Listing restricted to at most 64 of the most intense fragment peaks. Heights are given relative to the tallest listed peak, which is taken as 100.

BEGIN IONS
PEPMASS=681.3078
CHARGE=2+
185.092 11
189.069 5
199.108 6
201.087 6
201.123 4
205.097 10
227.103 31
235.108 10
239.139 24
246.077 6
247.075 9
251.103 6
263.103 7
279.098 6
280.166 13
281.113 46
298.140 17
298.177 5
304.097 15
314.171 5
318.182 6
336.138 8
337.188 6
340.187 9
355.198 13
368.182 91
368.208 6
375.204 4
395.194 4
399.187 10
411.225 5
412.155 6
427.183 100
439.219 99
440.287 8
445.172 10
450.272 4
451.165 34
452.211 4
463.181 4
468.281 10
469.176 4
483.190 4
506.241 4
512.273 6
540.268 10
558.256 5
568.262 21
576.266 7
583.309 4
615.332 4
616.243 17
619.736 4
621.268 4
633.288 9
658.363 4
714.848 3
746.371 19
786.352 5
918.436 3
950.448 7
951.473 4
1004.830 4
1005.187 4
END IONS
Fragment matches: 281.113 [y_2], 412.155 [y_3], 469.176 [y_4], 616.243 [y_5], 786.352 [y_7], 279.098 [b_2], 463.181 [b_4], 576.266 [b_5], 633.288 [b_6], 746.371 [b_7], 263.103 [y_2-H2O], 451.165 [y_4-H2O], 445.172 [b_4-H2O], 558.256 [b_5-H2O], 251.103 [a_2], 280.166 [internal-PSI-H2O], 298.177 [internal-PSI], 304.097 [internal-GMD], 318.182 [internal-GIF], 336.138 [internal-FGM], 355.198 [internal-PSIG], 375.204 [internal-GIFG], 468.281 [internal-PSIGI]
Leading candidate: YDPSIGIFGMDF (prob. 99%)
Mods: none
Mass error: +0.1 ppm
Matched intensity: 31%
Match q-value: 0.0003
Measured neutral mass: 1360.601 Da
Peptide ends: one end was not made by the enzyme
Order not fixed by the main ion series: Y1-D2, P3-S4, D11-F12

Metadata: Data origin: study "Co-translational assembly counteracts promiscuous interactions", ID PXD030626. Sample: Saccharomyces cerevisiae. Sample details: material: affinity pull-down eluate. The proteins were cleaved with trypsin. MS used: Orbitrap Fusion Lumos. Multiply charged fragments may be listed at their singly charged m/z, since the data were charge-deconvoluted.